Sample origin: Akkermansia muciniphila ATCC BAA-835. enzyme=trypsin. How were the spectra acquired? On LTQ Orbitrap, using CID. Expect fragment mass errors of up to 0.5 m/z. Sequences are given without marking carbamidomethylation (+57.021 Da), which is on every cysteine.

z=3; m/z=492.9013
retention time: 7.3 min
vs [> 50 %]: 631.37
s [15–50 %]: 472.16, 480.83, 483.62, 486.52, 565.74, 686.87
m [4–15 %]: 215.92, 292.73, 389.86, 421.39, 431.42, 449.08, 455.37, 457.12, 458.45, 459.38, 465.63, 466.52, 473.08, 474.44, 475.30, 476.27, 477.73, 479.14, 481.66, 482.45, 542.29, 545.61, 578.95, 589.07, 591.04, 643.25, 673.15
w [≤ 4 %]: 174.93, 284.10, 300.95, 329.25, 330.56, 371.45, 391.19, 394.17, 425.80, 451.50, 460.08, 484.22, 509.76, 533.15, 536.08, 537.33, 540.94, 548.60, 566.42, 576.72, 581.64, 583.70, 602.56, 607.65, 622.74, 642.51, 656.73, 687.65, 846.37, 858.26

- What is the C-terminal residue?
  The residue is arginine (R).

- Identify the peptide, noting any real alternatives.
  NTMSQGAGKQPSDR (0.99)

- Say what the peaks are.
  215.92 b2 | 455.37 y13+++ | 474.44 y4 | 475.30 y4 isotope | 565.74 y11++ | 631.37 y12++

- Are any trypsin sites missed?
  1 altogether: after K9.

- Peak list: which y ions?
  y4, y11, y12 and y13.

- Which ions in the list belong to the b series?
  b2.